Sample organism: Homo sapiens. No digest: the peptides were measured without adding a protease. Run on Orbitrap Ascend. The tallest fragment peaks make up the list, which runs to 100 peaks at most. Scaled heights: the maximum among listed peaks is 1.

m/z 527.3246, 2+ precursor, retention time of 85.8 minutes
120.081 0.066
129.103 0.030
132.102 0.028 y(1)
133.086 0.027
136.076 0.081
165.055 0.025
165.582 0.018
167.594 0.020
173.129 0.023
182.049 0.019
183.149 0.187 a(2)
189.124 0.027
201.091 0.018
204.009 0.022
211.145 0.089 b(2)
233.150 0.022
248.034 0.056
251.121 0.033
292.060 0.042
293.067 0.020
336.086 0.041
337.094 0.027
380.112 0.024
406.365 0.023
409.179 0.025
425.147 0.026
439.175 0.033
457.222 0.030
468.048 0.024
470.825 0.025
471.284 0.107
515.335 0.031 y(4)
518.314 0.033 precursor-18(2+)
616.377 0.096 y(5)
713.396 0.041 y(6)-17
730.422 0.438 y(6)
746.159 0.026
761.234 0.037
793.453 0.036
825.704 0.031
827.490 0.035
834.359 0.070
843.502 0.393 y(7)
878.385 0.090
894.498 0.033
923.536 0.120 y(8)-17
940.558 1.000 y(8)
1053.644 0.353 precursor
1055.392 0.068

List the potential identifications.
{"LPLNTNIRL": "secure"}